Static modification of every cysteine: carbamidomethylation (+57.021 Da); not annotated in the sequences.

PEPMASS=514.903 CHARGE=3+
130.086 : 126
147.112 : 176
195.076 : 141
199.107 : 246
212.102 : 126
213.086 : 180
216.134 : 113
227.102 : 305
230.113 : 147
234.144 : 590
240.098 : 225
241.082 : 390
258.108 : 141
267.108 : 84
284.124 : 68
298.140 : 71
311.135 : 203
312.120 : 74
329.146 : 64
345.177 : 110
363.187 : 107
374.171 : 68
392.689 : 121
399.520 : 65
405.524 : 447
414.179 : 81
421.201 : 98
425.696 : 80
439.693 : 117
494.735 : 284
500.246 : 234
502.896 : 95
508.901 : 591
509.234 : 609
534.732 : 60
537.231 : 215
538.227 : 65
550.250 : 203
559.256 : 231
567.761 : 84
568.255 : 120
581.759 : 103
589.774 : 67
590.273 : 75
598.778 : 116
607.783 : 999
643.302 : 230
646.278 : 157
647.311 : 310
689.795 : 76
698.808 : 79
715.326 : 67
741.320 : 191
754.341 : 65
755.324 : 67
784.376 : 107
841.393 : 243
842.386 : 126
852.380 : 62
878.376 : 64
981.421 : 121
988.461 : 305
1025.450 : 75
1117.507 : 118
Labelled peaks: y1-NH3+ (130.09), y1+ (147.11), int(PE-CO) (199.11), y2-H2O+ (216.13), int(PE) (227.10), a2+ (230.11), y2+ (234.14), b2-H2O+ (240.10), b2-NH3+ (241.08), b2+ (258.11), int(HE) (267.11), int(EAP) (298.14), b3-H2O+ (311.14), b3-NH3+ (312.12), b3+ (329.15), y3-H2O+ (345.18), y3+ (363.19), int(PEF) (374.17), y6++ (392.69), y10+++ (405.52), int(FHE) (414.18), y7++ (421.20), b8-H2O++ (439.69), y8++ (494.74), y4+ (500.25), parent-H2O+++ (508.90), parent-NH3+++ (509.23), b5-H2O+ (537.23), y9-H2O++ (550.25), y9++ (559.26), int(PEFGH) (568.26), b10-H2O++ (581.76), y10-H2O++ (598.78), y10++ (607.78), y11++ (643.30), b11-H2O++ (646.28), y5+ (647.31), b12-H2O++ (689.80), b7-H2O+ (741.32), y6+ (784.38), y7+ (841.39), b8-H2O+ (878.38), y8+ (988.46), b9-H2O+ (1025.45), y9+ (1117.51)
Interpretation: QEAPEFGHFHESK (prob. 99%)
Formula: C69H95N19O22
Intensity explained: 85%
Bonds covered: 11 of 12
Protein match: Zinc transporter ZIP12 (SLC39A12, Q504Y0)
Location: 430-442
Organism: Homo sapiens
Observed mass: 1541.687 Da
Order not fixed by the main ion series: Q1-E2

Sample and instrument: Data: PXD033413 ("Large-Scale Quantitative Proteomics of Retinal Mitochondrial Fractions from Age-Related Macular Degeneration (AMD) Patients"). The origin of the sample is Homo sapiens. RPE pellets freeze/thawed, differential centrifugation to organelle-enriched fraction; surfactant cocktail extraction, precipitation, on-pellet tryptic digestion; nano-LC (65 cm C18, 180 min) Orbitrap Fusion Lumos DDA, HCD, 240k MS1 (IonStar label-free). Experimental condition: material: retinal pigment epithelium, organelle-enriched fraction; clinical group: no AMD (Minnesota Grading System stage 1). Enzyme: trypsin. Source instrument: Orbitrap Fusion Lumos.